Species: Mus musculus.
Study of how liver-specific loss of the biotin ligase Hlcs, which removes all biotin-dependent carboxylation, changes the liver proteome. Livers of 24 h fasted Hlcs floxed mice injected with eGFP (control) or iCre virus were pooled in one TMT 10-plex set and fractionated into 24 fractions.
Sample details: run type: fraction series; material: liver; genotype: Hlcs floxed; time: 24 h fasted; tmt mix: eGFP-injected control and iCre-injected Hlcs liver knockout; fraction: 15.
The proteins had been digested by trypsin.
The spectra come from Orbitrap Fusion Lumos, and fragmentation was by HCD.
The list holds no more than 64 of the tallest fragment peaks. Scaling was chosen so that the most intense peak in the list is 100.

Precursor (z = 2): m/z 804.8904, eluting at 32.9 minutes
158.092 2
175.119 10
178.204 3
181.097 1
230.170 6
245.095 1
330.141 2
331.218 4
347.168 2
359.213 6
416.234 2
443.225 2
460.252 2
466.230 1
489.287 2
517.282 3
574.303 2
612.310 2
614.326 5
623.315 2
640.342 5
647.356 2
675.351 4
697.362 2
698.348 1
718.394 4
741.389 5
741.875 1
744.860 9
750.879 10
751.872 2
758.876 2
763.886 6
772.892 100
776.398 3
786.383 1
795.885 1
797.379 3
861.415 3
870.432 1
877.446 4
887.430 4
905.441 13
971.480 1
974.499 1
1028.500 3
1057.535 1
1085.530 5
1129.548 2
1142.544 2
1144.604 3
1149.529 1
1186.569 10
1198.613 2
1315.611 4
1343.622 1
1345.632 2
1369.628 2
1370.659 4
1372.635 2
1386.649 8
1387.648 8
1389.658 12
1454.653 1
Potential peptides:
#1 [TMT6plex]-EGTGTETPM[Oxidation]IGDR, confident
PTMs: a TMT 6/10/11-plex tag on the N-terminus and oxidation on M9
Formula: C62[13C]4H110N17[15N]O26S
Calculated mass: 1607.7664 Da
Cleavages seen: 9 of 12
Source protein: Peptidyl-prolyl cis-trans isomerase FKBP4 (Fkbp4, P30416)
Position in protein: 40-52
Protein's organism: Mus musculus
Measured neutral mass: 1607.766 Da
Residues whose order the peaks leave open: E6-T7, P8-M9, G11-D12
Matched peaks: y1-NH3 158.092, y1 175.119, intact tag 230.170, y3-NH3 330.141, a1 331.218, y3 347.168, b1 359.213, b2 416.234, y4-NH3 443.225, y4 460.252, a3 489.287, b3 517.282, b4 574.303, y6-CH4SO 640.342, a5 647.356, b5 675.351, y7-CH4SO 741.389, precursor-CH4SO(2+) 772.892, b6-H2O 786.383, precursor-H2O(2+) 795.885, y8-CH4SO 870.432, a7 877.446, b7-H2O 887.430, b7 905.441, y9-CH4SO 971.480, y10-CH4SO 1028.500, b9-CH4SO 1085.530, y11-CH4SO 1129.548, b9 1149.529, y12-CH4SO 1186.569, b10-CH4SO 1198.613, b12-CH4SO 1370.659